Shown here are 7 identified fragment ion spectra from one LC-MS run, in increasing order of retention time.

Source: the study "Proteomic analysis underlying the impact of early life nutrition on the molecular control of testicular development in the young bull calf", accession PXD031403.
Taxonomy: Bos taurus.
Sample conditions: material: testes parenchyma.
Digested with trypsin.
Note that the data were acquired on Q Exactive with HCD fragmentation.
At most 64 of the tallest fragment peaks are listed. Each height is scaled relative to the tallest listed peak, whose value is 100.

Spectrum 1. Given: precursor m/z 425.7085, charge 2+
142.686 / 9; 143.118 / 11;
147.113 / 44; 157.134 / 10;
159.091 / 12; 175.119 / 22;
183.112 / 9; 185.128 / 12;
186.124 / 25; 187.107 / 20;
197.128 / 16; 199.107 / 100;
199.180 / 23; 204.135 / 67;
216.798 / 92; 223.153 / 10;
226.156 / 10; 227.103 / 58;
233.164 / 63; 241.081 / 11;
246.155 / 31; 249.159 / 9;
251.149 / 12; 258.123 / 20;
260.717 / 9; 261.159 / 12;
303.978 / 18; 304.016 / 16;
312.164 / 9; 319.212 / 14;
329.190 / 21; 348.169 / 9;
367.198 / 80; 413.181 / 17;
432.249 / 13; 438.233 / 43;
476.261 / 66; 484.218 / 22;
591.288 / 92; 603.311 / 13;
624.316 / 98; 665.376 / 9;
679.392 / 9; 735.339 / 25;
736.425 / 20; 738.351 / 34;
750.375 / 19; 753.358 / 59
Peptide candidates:
- PEWAYGK	0.99
Formula: C41H55N9O11; Share of listed intensity explained: 48%; Cleavages seen: 6 of 6; Observed mass: 849.402 Da; Termini: one end was not made by the enzyme; Order taken from the database: none
Peak assignments:
142.686 / 9 <unassigned>; 143.118 / 11 <unassigned>;
147.113 / 44 <y1>; 157.134 / 10 <unassigned>;
159.091 / 12 <immonium W>; 175.119 / 22 <unassigned>;
183.112 / 9 <unassigned>; 185.128 / 12 <unassigned>;
186.124 / 25 <y2-H2O>; 187.107 / 20 <y2-NH3>;
197.128 / 16 <unassigned>; 199.107 / 100 <a2>;
199.180 / 23 <unassigned>; 204.135 / 67 <y2>;
216.798 / 92 <unassigned>; 223.153 / 10 <unassigned>;
226.156 / 10 <unassigned>; 227.103 / 58 <b2>;
233.164 / 63 <unassigned>; 241.081 / 11 <unassigned>;
246.155 / 31 <unassigned>; 249.159 / 9 <unassigned>;
251.149 / 12 <unassigned>; 258.123 / 20 <internal-WA>;
260.717 / 9 <unassigned>; 261.159 / 12 <unassigned>;
303.978 / 18 <unassigned>; 304.016 / 16 <unassigned>;
312.164 / 9 <unassigned>; 319.212 / 14 <unassigned>;
329.190 / 21 <unassigned>; 348.169 / 9 <unassigned>;
367.198 / 80 <y3>; 413.181 / 17 <b3>;
432.249 / 13 <unassigned>; 438.233 / 43 <y4>;
476.261 / 66 <unassigned>; 484.218 / 22 <b4>;
591.288 / 92 <unassigned>; 603.311 / 13 <unassigned>;
624.316 / 98 <y5>; 665.376 / 9 <unassigned>;
679.392 / 9 <unassigned>; 735.339 / 25 <y6-H2O>;
736.425 / 20 <unassigned>; 738.351 / 34 <unassigned>;
750.375 / 19 <unassigned>; 753.358 / 59 <y6>

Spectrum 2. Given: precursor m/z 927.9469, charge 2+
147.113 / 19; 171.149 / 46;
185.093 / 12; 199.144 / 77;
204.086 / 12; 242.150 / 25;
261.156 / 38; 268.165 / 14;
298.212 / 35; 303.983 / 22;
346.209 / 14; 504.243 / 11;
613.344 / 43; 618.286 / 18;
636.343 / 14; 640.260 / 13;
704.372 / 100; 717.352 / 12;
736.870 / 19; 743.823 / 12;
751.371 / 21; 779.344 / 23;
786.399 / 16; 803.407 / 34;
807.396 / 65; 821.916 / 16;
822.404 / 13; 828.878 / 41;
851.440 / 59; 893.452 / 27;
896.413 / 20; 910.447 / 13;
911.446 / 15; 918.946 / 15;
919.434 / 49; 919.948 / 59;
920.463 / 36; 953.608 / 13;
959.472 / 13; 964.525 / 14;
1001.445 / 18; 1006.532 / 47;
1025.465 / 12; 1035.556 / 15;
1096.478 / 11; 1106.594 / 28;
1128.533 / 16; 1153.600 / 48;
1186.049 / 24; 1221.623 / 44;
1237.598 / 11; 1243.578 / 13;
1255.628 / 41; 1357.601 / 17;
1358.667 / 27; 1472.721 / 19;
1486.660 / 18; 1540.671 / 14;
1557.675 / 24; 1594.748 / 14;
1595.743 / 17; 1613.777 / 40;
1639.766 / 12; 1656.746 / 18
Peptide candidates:
- VVVAENFDEIVNNENK and a sodium ion in place of a proton (+21.982 Da), position not fixed by the fragments	0.90
Observed mass: 1853.879 Da
Peak assignments:
147.113 / 19 <y1>; 171.149 / 46 <a2>;
185.093 / 12 <unassigned>; 199.144 / 77 <b2>;
204.086 / 12 <unassigned>; 242.150 / 25 <unassigned>;
261.156 / 38 <y2>; 268.165 / 14 <unassigned>;
298.212 / 35 <b3>; 303.983 / 22 <unassigned>;
346.209 / 14 <unassigned>; 504.243 / 11 <y4>;
613.344 / 43 <unassigned>; 618.286 / 18 <y5>;
636.343 / 14 <unassigned>; 640.260 / 13 <unassigned>;
704.372 / 100 <unassigned>; 717.352 / 12 <y6>;
736.870 / 19 <unassigned>; 743.823 / 12 <y12++>;
751.371 / 21 <unassigned>; 779.344 / 23 <y13++>;
786.399 / 16 <unassigned>; 803.407 / 34 <unassigned>;
807.396 / 65 <unassigned>; 821.916 / 16 <unassigned>;
822.404 / 13 <unassigned>; 828.878 / 41 <y14++>;
851.440 / 59 <unassigned>; 893.452 / 27 <unassigned>;
896.413 / 20 <b8>; 910.447 / 13 <unassigned>;
911.446 / 15 <unassigned>; 918.946 / 15 <p-H2O++>;
919.434 / 49 <p-NH3++>; 919.948 / 59 <unassigned>;
920.463 / 36 <unassigned>; 953.608 / 13 <unassigned>;
959.472 / 13 <y8>; 964.525 / 14 <unassigned>;
1001.445 / 18 <unassigned>; 1006.532 / 47 <unassigned>;
1025.465 / 12 <b9>; 1035.556 / 15 <unassigned>;
1096.478 / 11 <y9>; 1106.594 / 28 <unassigned>;
1128.533 / 16 <unassigned>; 1153.600 / 48 <unassigned>;
1186.049 / 24 <unassigned>; 1221.623 / 44 <unassigned>;
1237.598 / 11 <b11>; 1243.578 / 13 <unassigned>;
1255.628 / 41 <unassigned>; 1357.601 / 17 <y11>;
1358.667 / 27 <unassigned>; 1472.721 / 19 <unassigned>;
1486.660 / 18 <y12>; 1540.671 / 14 <y13-NH3>;
1557.675 / 24 <y13>; 1594.748 / 14 <b14>;
1595.743 / 17 <b14 isotope>; 1613.777 / 40 <unassigned>;
1639.766 / 12 <unassigned>; 1656.746 / 18 <y14>

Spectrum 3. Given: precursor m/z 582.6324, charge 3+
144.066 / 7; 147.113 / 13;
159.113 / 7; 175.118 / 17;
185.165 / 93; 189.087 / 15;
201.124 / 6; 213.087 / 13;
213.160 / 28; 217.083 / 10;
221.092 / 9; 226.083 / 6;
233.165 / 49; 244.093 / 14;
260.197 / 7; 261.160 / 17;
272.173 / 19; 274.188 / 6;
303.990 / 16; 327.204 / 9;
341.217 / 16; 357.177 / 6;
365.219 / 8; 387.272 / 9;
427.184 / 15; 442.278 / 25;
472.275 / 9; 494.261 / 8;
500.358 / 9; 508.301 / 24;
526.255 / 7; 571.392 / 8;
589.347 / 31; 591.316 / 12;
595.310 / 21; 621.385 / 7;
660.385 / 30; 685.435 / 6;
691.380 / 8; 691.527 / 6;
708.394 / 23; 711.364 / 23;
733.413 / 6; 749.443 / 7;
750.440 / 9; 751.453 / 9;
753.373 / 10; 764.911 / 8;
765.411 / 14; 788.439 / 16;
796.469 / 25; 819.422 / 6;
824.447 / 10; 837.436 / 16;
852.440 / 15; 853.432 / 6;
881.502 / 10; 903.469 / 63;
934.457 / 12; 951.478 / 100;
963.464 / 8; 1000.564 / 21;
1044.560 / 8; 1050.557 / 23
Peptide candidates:
- DTFSIHYLM(+15.99)LPHVR isolated at M+1	0.90
Formula: C80H121N21O21S; Share of listed intensity explained: 13%; Cleavages seen: 9 of 13; Observed mass: 1744.875 Da (M+1 peak); Order taken from the database: D1-T2, S4-I5, L8-M9, P11-H12
Peak assignments:
144.066 / 7 <unassigned>; 147.113 / 13 <unassigned>;
159.113 / 7 <unassigned>; 175.118 / 17 <y1>;
185.165 / 93 <unassigned>; 189.087 / 15 <a2>;
201.124 / 6 <unassigned>; 213.087 / 13 <unassigned>;
213.160 / 28 <unassigned>; 217.083 / 10 <b2>;
221.092 / 9 <unassigned>; 226.083 / 6 <unassigned>;
233.165 / 49 <unassigned>; 244.093 / 14 <unassigned>;
260.197 / 7 <unassigned>; 261.160 / 17 <unassigned>;
272.173 / 19 <unassigned>; 274.188 / 6 <y2>;
303.990 / 16 <unassigned>; 327.204 / 9 <unassigned>;
341.217 / 16 <unassigned>; 357.177 / 6 <unassigned>;
365.219 / 8 <unassigned>; 387.272 / 9 <unassigned>;
427.184 / 15 <unassigned>; 442.278 / 25 <unassigned>;
472.275 / 9 <unassigned>; 494.261 / 8 <unassigned>;
500.358 / 9 <unassigned>; 508.301 / 24 <y4>;
526.255 / 7 <unassigned>; 571.392 / 8 <unassigned>;
589.347 / 31 <unassigned>; 591.316 / 12 <y9++>;
595.310 / 21 <unassigned>; 621.385 / 7 <y5>;
660.385 / 30 <unassigned>; 685.435 / 6 <unassigned>;
691.380 / 8 <y11++>; 691.527 / 6 <unassigned>;
708.394 / 23 <unassigned>; 711.364 / 23 <unassigned>;
733.413 / 6 <unassigned>; 749.443 / 7 <unassigned>;
750.440 / 9 <unassigned>; 751.453 / 9 <unassigned>;
753.373 / 10 <unassigned>; 764.911 / 8 <y12++>;
765.411 / 14 <y12++ isotope>; 788.439 / 16 <unassigned>;
796.469 / 25 <unassigned>; 819.422 / 6 <unassigned>;
824.447 / 10 <unassigned>; 837.436 / 16 <unassigned>;
852.440 / 15 <unassigned>; 853.432 / 6 <unassigned>;
881.502 / 10 <y7>; 903.469 / 63 <unassigned>;
934.457 / 12 <unassigned>; 951.478 / 100 <unassigned>;
963.464 / 8 <unassigned>; 1000.564 / 21 <unassigned>;
1044.560 / 8 <y8>; 1050.557 / 23 <unassigned>

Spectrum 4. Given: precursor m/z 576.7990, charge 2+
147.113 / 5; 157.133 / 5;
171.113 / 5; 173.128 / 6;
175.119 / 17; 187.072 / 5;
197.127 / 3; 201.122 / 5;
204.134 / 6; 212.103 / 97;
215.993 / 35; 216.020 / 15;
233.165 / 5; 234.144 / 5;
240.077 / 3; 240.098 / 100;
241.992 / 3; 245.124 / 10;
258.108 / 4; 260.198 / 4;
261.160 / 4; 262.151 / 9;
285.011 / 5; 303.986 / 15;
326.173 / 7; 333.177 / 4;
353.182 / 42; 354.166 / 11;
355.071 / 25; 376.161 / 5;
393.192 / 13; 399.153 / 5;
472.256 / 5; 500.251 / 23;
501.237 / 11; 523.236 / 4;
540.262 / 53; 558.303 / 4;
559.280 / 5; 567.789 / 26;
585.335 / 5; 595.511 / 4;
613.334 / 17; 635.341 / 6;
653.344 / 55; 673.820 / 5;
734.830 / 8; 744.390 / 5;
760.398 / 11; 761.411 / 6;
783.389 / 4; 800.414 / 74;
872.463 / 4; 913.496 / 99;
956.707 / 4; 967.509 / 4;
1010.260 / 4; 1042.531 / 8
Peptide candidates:
- QE(-18.01)LFLFMSR	0.85
Formula: C54H81N13O13S; Share of listed intensity explained: 72%; Cleavages seen: 7 of 8; Observed mass: 1151.583 Da; Order taken from the database: Q1-E2
Peak assignments:
147.113 / 5 <unassigned>; 157.133 / 5 <unassigned>;
171.113 / 5 <unassigned>; 173.128 / 6 <unassigned>;
175.119 / 17 <y1>; 187.072 / 5 <unassigned>;
197.127 / 3 <unassigned>; 201.122 / 5 <unassigned>;
204.134 / 6 <unassigned>; 212.103 / 97 <a2>;
215.993 / 35 <unassigned>; 216.020 / 15 <unassigned>;
233.165 / 5 <internal-LF-CO>; 234.144 / 5 <unassigned>;
240.077 / 3 <unassigned>; 240.098 / 100 <b2>;
241.992 / 3 <unassigned>; 245.124 / 10 <y2-NH3>;
258.108 / 4 <unassigned>; 260.198 / 4 <unassigned>;
261.160 / 4 <internal-LF>; 262.151 / 9 <y2>;
285.011 / 5 <unassigned>; 303.986 / 15 <unassigned>;
326.173 / 7 <unassigned>; 333.177 / 4 <unassigned>;
353.182 / 42 <b3>; 354.166 / 11 <unassigned>;
355.071 / 25 <unassigned>; 376.161 / 5 <y3-NH3>;
393.192 / 13 <y3>; 399.153 / 5 <unassigned>;
472.256 / 5 <a4>; 500.251 / 23 <b4>;
501.237 / 11 <unassigned>; 523.236 / 4 <y4-NH3>;
540.262 / 53 <y4>; 558.303 / 4 <unassigned>;
559.280 / 5 <unassigned>; 567.789 / 26 <p-H2O++>;
585.335 / 5 <a5>; 595.511 / 4 <unassigned>;
613.334 / 17 <b5>; 635.341 / 6 <unassigned>;
653.344 / 55 <y5>; 673.820 / 5 <unassigned>;
734.830 / 8 <unassigned>; 744.390 / 5 <unassigned>;
760.398 / 11 <b6>; 761.411 / 6 <unassigned>;
783.389 / 4 <y6-NH3>; 800.414 / 74 <y6>;
872.463 / 4 <unassigned>; 913.496 / 99 <y7>;
956.707 / 4 <unassigned>; 967.509 / 4 <unassigned>;
1010.260 / 4 <unassigned>; 1042.531 / 8 <unassigned>

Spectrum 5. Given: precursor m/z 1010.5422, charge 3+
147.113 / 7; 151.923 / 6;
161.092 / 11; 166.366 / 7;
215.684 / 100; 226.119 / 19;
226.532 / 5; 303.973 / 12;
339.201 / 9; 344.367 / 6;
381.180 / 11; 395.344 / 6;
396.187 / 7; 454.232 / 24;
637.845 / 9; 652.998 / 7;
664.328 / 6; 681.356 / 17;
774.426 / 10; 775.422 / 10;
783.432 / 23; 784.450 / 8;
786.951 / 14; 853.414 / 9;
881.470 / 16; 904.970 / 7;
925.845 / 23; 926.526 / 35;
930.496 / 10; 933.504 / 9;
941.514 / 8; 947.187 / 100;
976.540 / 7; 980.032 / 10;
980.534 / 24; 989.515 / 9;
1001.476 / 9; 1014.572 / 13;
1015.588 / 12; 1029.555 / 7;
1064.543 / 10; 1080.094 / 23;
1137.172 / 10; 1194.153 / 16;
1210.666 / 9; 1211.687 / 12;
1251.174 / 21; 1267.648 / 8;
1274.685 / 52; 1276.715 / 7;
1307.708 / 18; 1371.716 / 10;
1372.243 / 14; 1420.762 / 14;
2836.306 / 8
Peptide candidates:
- TSPGALDNITVVTADGKLPLNQISQISM(+15.99)K isolated at M+2	0.90
Formula: C130H223N35O45S; Share of listed intensity explained: 45%; Cleavages seen: 13 of 28; Observed mass: 3028.605 Da (M+2 peak); Order taken from the database: T1-S2, G4-A5, D7-I9, T13-D15, G16-L18, P19-L20, N21-I26, S27-M28
Peak assignments:
147.113 / 7 <y1>; 151.923 / 6 <unassigned>;
161.092 / 11 <a2>; 166.366 / 7 <unassigned>;
215.684 / 100 <unassigned>; 226.119 / 19 <internal-PGA>;
226.532 / 5 <unassigned>; 303.973 / 12 <unassigned>;
339.201 / 9 <internal-PGAL>; 344.367 / 6 <unassigned>;
381.180 / 11 <y3>; 395.344 / 6 <unassigned>;
396.187 / 7 <b5-H2O>; 454.232 / 24 <internal-PGALD>;
637.845 / 9 <y11++>; 652.998 / 7 <unassigned>;
664.328 / 6 <unassigned>; 681.356 / 17 <unassigned>;
774.426 / 10 <unassigned>; 775.422 / 10 <unassigned>;
783.432 / 23 <unassigned>; 784.450 / 8 <unassigned>;
786.951 / 14 <y14++>; 853.414 / 9 <unassigned>;
881.470 / 16 <unassigned>; 904.970 / 7 <unassigned>;
925.845 / 23 <unassigned>; 926.526 / 35 <unassigned>;
930.496 / 10 <y17++>; 933.504 / 9 <unassigned>;
941.514 / 8 <unassigned>; 947.187 / 100 <y27+++>;
976.540 / 7 <unassigned>; 980.032 / 10 <y18++>;
980.534 / 24 <y18++ isotope>; 989.515 / 9 <unassigned>;
1001.476 / 9 <unassigned>; 1014.572 / 13 <unassigned>;
1015.588 / 12 <unassigned>; 1029.555 / 7 <y19++>;
1064.543 / 10 <y9>; 1080.094 / 23 <y20++>;
1137.172 / 10 <unassigned>; 1194.153 / 16 <unassigned>;
1210.666 / 9 <unassigned>; 1211.687 / 12 <unassigned>;
1251.174 / 21 <y23++>; 1267.648 / 8 <unassigned>;
1274.685 / 52 <y11>; 1276.715 / 7 <unassigned>;
1307.708 / 18 <y24++>; 1371.716 / 10 <y26++>;
1372.243 / 14 <unassigned>; 1420.762 / 14 <unassigned>;
2836.306 / 8 <unassigned>

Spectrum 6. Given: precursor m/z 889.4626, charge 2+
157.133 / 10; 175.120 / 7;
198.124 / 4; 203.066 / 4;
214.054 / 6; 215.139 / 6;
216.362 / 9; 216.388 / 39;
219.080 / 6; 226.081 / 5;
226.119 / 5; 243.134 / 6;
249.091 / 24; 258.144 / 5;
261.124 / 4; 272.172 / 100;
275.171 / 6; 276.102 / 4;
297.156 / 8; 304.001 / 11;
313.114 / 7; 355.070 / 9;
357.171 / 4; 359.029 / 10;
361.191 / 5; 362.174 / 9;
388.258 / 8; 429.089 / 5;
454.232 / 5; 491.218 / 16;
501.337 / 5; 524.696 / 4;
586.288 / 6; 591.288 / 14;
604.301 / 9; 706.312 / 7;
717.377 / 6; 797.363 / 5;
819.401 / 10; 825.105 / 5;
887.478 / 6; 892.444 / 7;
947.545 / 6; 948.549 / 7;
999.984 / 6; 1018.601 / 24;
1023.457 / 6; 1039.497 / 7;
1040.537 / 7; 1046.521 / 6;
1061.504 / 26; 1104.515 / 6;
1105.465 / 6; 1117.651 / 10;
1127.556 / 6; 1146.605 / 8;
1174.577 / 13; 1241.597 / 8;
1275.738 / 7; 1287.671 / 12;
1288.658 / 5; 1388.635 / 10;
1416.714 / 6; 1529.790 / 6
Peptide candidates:
- DSQGNGTVAGFELLLQK isolated at M+1	0.90
Formula: C77H125N21O27; Share of listed intensity explained: 14%; Cleavages seen: 8 of 16; Observed mass: 1776.911 Da (M+1 peak); Order taken from the database: D1-S2, Q3-N5, G6-T7, G10-L13, Q16-K17
Peak assignments:
157.133 / 10 <unassigned>; 175.120 / 7 <unassigned>;
198.124 / 4 <unassigned>; 203.066 / 4 <b2>;
214.054 / 6 <unassigned>; 215.139 / 6 <unassigned>;
216.362 / 9 <unassigned>; 216.388 / 39 <unassigned>;
219.080 / 6 <unassigned>; 226.081 / 5 <unassigned>;
226.119 / 5 <unassigned>; 243.134 / 6 <unassigned>;
249.091 / 24 <unassigned>; 258.144 / 5 <y2-NH3>;
261.124 / 4 <unassigned>; 272.172 / 100 <unassigned>;
275.171 / 6 <y2>; 276.102 / 4 <unassigned>;
297.156 / 8 <unassigned>; 304.001 / 11 <unassigned>;
313.114 / 7 <b3-H2O>; 355.070 / 9 <unassigned>;
357.171 / 4 <unassigned>; 359.029 / 10 <unassigned>;
361.191 / 5 <unassigned>; 362.174 / 9 <unassigned>;
388.258 / 8 <y3>; 429.089 / 5 <unassigned>;
454.232 / 5 <unassigned>; 491.218 / 16 <unassigned>;
501.337 / 5 <y4>; 524.696 / 4 <unassigned>;
586.288 / 6 <unassigned>; 591.288 / 14 <unassigned>;
604.301 / 9 <unassigned>; 706.312 / 7 <unassigned>;
717.377 / 6 <unassigned>; 797.363 / 5 <unassigned>;
819.401 / 10 <unassigned>; 825.105 / 5 <unassigned>;
887.478 / 6 <unassigned>; 892.444 / 7 <unassigned>;
947.545 / 6 <y8>; 948.549 / 7 <y8 isotope>;
999.984 / 6 <unassigned>; 1018.601 / 24 <y9>;
1023.457 / 6 <unassigned>; 1039.497 / 7 <unassigned>;
1040.537 / 7 <unassigned>; 1046.521 / 6 <unassigned>;
1061.504 / 26 <unassigned>; 1104.515 / 6 <unassigned>;
1105.465 / 6 <unassigned>; 1117.651 / 10 <y10>;
1127.556 / 6 <unassigned>; 1146.605 / 8 <unassigned>;
1174.577 / 13 <unassigned>; 1241.597 / 8 <unassigned>;
1275.738 / 7 <y12>; 1287.671 / 12 <unassigned>;
1288.658 / 5 <unassigned>; 1388.635 / 10 <unassigned>;
1416.714 / 6 <unassigned>; 1529.790 / 6 <unassigned>

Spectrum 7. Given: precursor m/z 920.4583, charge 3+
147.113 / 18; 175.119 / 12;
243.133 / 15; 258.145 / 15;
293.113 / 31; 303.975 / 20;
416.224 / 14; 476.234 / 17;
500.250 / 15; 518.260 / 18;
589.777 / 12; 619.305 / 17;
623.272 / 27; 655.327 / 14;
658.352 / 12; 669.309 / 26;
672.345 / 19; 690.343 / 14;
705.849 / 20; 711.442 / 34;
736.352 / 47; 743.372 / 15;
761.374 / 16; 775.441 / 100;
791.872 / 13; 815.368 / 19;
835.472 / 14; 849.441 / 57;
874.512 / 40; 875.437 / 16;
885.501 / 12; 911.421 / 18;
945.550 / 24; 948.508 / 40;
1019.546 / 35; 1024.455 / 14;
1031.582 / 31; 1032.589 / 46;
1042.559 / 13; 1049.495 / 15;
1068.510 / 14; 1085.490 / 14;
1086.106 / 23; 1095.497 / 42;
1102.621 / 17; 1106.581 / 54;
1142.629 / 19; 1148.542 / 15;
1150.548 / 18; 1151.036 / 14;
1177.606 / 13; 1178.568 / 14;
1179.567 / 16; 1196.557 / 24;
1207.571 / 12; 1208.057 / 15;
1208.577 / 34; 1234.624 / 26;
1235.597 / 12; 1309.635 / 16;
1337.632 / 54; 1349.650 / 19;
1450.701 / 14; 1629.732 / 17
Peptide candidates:
- PYGTVTAANSSFLTDGASAVLIM(+15.99)AEEK	0.90
Formula: C120H191N29O43S; Share of listed intensity explained: 41%; Cleavages seen: 19 of 26; Observed mass: 2758.353 Da; Order taken from the database: P1-V5, A24-E26
Peak assignments:
147.113 / 18 <y1>; 175.119 / 12 <unassigned>;
243.133 / 15 <unassigned>; 258.145 / 15 <y2-H2O>;
293.113 / 31 <unassigned>; 303.975 / 20 <unassigned>;
416.224 / 14 <y7-H2O++>; 476.234 / 17 <y4>;
500.250 / 15 <b5-H2O>; 518.260 / 18 <b5>;
589.777 / 12 <unassigned>; 619.305 / 17 <b6>;
623.272 / 27 <y5>; 655.327 / 14 <unassigned>;
658.352 / 12 <unassigned>; 669.309 / 26 <unassigned>;
672.345 / 19 <b7-H2O>; 690.343 / 14 <b7>;
705.849 / 20 <unassigned>; 711.442 / 34 <unassigned>;
736.352 / 47 <y6>; 743.372 / 15 <b8-H2O>;
761.374 / 16 <b8>; 775.441 / 100 <unassigned>;
791.872 / 13 <unassigned>; 815.368 / 19 <unassigned>;
835.472 / 14 <unassigned>; 849.441 / 57 <y7>;
874.512 / 40 <unassigned>; 875.437 / 16 <b9>;
885.501 / 12 <unassigned>; 911.421 / 18 <unassigned>;
945.550 / 24 <unassigned>; 948.508 / 40 <y8>;
1019.546 / 35 <y9>; 1024.455 / 14 <unassigned>;
1031.582 / 31 <unassigned>; 1032.589 / 46 <unassigned>;
1042.559 / 13 <unassigned>; 1049.495 / 15 <b11>;
1068.510 / 14 <unassigned>; 1085.490 / 14 <unassigned>;
1086.106 / 23 <unassigned>; 1095.497 / 42 <unassigned>;
1102.621 / 17 <unassigned>; 1106.581 / 54 <y10>;
1142.629 / 19 <unassigned>; 1148.542 / 15 <unassigned>;
1150.548 / 18 <unassigned>; 1151.036 / 14 <unassigned>;
1177.606 / 13 <y11>; 1178.568 / 14 <b12-H2O>;
1179.567 / 16 <b12-H2O isotope>; 1196.557 / 24 <b12>;
1207.571 / 12 <unassigned>; 1208.057 / 15 <unassigned>;
1208.577 / 34 <unassigned>; 1234.624 / 26 <y12>;
1235.597 / 12 <unassigned>; 1309.635 / 16 <b13>;
1337.632 / 54 <unassigned>; 1349.650 / 19 <y13>;
1450.701 / 14 <y14>; 1629.732 / 17 <unassigned>